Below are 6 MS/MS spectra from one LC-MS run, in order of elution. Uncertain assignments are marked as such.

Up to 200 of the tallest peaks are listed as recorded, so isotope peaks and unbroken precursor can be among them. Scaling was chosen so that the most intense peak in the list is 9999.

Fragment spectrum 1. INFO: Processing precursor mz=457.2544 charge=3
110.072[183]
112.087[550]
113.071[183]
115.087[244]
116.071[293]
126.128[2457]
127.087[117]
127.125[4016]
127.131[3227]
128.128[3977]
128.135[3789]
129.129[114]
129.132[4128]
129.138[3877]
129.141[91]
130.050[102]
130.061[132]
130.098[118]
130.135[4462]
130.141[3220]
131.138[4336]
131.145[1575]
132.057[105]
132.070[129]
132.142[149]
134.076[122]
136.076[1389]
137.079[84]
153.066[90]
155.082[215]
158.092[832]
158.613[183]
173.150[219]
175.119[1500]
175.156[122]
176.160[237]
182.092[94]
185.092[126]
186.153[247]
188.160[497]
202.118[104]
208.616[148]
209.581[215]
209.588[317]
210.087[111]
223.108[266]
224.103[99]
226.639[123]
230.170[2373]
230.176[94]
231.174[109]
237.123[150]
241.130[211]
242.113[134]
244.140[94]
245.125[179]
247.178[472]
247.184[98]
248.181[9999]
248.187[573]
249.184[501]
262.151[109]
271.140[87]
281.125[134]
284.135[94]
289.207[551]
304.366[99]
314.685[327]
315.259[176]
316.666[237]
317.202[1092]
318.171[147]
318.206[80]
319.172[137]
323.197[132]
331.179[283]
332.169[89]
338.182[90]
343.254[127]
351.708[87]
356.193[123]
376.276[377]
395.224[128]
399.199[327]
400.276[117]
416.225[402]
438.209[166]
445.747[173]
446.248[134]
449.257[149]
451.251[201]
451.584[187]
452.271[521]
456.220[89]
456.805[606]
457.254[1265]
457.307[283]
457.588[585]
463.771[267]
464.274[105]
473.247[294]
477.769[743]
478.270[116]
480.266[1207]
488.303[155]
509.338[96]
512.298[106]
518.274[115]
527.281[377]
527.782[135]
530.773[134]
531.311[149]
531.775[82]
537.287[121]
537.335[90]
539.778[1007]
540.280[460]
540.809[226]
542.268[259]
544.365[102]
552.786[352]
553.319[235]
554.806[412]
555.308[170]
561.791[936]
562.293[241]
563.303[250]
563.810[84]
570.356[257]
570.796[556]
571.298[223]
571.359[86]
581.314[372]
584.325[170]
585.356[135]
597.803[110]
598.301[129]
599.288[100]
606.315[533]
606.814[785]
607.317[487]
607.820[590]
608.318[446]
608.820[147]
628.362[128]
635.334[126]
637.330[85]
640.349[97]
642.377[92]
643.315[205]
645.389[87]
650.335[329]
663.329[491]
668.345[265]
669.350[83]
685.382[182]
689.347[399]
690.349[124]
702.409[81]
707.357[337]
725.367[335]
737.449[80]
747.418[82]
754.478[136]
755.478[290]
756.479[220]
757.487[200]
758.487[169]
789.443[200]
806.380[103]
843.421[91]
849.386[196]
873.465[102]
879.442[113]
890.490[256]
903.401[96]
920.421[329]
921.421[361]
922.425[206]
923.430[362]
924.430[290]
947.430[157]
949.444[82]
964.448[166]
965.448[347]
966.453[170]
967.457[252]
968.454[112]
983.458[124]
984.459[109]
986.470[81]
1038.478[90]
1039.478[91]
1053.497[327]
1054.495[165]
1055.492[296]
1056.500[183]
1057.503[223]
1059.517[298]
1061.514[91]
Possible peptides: unknown

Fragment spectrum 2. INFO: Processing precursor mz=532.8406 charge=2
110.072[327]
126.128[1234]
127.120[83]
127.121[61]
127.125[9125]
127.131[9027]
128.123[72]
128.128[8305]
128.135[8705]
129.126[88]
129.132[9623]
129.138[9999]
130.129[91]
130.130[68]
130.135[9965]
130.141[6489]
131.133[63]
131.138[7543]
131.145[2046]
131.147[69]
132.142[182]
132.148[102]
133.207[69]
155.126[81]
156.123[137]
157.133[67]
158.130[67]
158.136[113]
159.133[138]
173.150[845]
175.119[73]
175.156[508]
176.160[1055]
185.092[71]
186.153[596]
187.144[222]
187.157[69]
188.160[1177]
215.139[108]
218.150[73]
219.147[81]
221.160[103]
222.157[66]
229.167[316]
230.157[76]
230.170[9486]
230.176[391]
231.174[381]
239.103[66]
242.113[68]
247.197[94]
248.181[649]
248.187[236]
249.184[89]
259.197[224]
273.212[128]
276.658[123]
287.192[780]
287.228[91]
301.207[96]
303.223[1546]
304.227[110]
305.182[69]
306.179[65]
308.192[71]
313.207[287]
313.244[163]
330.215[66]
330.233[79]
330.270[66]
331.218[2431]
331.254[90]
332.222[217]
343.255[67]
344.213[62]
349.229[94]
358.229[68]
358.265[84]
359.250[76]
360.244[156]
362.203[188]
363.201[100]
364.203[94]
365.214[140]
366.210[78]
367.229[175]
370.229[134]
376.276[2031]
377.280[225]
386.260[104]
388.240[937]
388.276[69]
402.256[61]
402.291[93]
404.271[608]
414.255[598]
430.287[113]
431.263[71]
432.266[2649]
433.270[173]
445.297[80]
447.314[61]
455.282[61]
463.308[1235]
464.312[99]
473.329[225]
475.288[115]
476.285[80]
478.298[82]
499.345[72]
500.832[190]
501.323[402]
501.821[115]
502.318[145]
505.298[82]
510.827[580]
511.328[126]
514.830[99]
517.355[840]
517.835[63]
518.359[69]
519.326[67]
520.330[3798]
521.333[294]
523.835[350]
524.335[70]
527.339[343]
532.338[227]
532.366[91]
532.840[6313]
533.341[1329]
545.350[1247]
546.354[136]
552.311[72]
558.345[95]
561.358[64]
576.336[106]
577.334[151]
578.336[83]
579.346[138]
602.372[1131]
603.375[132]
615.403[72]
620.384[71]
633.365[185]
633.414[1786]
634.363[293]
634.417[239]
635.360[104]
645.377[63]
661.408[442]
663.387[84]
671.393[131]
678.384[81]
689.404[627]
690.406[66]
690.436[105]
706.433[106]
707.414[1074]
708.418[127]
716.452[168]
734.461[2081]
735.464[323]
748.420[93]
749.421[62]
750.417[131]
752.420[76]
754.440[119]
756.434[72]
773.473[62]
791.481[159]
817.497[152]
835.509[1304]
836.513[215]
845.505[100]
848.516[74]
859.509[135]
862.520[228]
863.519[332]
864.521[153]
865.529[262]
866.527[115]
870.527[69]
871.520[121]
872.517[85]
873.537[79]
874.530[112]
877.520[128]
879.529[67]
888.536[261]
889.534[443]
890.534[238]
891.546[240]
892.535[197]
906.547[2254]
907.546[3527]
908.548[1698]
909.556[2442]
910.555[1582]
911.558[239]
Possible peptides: unknown

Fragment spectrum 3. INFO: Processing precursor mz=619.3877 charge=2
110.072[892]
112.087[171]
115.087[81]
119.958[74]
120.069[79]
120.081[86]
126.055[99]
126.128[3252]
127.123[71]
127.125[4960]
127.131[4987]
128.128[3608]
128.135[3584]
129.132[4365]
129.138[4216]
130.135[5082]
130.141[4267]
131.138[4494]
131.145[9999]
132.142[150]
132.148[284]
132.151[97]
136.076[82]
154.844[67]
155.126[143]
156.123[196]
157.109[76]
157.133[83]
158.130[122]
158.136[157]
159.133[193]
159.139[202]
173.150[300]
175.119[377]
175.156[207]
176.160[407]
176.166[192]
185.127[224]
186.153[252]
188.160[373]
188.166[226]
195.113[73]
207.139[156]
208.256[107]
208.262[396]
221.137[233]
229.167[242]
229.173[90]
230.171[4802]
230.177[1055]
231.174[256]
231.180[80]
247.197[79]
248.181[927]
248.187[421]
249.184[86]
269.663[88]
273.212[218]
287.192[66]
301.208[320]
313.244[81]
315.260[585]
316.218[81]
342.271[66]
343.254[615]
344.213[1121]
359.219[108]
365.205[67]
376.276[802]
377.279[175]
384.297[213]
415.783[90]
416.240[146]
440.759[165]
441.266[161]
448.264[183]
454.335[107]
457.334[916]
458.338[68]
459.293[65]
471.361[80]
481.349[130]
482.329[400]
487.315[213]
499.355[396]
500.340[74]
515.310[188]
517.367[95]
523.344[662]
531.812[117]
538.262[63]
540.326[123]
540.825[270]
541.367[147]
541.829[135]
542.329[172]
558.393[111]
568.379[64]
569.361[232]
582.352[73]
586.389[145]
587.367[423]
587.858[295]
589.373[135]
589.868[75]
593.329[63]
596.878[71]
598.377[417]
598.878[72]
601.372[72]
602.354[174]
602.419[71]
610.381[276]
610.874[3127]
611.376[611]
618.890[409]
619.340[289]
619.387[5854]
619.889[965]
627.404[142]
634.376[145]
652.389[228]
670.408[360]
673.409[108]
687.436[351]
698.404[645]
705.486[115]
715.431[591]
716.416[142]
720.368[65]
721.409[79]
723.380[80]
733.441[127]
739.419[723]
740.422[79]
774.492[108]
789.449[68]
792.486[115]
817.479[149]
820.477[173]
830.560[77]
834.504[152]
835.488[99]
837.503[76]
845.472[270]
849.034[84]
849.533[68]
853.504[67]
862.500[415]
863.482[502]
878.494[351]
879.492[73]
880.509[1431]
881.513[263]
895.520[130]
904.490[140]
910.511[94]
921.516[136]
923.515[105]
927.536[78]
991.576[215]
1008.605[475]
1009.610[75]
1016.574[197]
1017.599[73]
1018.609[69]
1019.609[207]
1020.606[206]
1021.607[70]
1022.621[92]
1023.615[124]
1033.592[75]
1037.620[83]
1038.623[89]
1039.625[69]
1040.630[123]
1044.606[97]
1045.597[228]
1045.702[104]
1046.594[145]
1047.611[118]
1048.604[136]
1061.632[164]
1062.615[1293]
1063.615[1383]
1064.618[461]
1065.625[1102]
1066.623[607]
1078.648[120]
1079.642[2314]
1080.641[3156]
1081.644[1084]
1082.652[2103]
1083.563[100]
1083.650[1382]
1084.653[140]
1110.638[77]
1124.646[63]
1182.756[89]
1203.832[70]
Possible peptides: no reliable match

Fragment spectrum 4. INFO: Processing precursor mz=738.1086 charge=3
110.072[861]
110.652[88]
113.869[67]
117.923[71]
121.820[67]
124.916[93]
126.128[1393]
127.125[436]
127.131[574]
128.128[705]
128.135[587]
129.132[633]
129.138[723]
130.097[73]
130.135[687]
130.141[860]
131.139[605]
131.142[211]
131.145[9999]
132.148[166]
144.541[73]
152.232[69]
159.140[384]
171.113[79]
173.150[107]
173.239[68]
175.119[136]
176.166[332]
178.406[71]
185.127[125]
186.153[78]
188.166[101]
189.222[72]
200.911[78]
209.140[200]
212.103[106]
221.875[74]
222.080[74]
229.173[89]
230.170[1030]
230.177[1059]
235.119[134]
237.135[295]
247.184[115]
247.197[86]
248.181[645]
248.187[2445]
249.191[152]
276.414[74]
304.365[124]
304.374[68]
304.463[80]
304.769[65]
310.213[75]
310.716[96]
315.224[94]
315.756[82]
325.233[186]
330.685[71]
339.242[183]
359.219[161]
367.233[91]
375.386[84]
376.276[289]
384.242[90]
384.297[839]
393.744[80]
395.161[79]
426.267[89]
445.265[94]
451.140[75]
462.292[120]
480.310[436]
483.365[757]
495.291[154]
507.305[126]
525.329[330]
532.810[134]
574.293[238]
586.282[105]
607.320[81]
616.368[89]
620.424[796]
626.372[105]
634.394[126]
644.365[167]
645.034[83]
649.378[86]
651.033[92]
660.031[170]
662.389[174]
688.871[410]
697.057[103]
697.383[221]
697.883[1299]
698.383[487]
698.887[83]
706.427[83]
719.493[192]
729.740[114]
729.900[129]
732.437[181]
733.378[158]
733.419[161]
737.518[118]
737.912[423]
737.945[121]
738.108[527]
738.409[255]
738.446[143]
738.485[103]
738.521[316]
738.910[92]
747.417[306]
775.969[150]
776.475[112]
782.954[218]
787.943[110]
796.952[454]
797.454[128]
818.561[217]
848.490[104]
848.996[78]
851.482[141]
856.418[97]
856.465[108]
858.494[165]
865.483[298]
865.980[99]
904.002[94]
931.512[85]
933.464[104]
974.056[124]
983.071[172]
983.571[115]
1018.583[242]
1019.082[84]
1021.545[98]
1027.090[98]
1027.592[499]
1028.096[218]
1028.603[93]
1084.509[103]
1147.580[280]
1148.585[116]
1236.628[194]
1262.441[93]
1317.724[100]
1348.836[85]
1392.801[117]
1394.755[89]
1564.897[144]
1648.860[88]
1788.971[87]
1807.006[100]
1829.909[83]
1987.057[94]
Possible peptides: no peptide assigned

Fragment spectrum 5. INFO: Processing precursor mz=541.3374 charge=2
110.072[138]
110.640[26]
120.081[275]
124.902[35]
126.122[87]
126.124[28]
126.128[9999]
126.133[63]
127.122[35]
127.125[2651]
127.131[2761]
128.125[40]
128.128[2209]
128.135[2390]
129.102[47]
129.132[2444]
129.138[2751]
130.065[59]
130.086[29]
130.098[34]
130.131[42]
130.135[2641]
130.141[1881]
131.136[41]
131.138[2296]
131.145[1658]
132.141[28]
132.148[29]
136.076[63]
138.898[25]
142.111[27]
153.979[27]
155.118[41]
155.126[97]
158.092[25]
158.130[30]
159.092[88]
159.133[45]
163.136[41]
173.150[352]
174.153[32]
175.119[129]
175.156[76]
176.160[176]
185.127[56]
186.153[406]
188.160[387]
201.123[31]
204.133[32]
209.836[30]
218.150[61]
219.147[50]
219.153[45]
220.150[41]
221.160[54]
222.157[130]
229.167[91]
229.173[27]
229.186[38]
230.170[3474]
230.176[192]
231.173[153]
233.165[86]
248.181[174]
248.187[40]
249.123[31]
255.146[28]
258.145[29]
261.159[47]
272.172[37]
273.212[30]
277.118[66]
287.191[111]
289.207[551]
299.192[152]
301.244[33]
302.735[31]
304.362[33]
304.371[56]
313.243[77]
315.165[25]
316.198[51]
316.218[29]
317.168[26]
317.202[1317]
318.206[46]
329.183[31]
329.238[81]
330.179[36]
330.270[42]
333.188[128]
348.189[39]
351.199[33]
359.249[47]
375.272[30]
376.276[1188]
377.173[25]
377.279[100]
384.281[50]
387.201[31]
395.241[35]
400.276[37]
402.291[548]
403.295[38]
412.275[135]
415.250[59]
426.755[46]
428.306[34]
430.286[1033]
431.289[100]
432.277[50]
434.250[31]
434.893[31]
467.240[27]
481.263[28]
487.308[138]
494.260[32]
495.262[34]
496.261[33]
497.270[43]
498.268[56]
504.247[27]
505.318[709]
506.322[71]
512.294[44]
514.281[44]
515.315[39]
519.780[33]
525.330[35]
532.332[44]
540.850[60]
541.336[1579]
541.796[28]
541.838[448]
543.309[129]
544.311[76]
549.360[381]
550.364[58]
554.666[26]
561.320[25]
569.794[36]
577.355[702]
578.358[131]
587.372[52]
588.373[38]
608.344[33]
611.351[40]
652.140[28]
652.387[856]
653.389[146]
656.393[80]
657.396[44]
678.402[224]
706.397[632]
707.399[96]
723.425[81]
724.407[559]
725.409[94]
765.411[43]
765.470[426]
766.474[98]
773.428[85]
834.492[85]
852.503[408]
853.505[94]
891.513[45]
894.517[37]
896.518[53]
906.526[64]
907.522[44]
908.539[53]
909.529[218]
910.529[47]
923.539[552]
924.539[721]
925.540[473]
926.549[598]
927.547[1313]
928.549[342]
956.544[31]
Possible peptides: no reliable match

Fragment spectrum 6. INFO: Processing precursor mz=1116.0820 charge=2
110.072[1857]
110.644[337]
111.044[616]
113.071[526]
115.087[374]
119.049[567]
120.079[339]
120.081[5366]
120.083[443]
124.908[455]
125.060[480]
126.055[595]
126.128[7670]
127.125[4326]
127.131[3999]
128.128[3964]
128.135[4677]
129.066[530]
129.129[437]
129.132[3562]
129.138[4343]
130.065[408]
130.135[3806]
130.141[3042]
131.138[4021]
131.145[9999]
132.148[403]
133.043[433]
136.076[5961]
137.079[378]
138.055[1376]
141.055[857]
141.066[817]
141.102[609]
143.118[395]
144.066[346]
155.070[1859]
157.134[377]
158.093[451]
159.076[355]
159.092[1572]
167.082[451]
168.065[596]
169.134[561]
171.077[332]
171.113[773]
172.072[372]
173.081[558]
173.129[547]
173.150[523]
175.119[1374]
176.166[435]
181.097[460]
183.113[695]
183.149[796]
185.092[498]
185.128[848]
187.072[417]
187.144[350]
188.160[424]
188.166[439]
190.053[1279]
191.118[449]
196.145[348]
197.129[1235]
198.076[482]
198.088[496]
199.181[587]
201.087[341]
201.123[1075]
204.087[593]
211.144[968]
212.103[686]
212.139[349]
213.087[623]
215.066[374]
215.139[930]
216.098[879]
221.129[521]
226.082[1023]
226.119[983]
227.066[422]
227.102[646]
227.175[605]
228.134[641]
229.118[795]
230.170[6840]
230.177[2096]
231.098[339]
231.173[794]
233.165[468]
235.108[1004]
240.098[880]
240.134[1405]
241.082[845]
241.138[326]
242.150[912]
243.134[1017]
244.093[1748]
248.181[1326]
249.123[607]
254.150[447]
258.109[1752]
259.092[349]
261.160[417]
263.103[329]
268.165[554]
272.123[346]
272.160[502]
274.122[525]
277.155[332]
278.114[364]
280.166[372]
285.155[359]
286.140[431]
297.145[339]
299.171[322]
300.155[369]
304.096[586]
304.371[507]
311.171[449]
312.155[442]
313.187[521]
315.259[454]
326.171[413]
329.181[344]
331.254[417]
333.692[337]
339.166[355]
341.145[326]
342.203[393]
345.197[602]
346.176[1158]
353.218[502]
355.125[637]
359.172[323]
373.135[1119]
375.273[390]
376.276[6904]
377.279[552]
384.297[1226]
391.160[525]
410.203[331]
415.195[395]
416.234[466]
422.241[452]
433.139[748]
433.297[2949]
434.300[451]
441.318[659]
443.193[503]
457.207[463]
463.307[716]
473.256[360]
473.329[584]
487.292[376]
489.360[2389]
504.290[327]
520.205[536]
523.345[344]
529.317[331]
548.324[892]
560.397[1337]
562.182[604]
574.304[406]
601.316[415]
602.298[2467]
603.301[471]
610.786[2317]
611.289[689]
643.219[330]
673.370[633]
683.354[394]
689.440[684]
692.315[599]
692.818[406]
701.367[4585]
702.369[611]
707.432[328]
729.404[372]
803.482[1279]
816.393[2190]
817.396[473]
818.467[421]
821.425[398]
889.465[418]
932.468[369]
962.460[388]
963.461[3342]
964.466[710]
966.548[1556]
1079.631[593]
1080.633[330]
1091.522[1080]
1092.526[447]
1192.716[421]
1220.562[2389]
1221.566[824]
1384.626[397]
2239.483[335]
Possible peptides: unidentified

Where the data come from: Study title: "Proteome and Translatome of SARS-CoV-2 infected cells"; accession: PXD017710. The sample originates from Homo sapiens. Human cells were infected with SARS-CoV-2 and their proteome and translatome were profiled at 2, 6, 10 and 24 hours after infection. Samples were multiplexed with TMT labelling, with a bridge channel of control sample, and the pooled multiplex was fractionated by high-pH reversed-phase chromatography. Recorded for this sample: run type: fraction series; material: cells; fraction: 6. Proteins were subjected to digestion with trypsin. MS2 spectra: HCD, acquired on Q Exactive HF.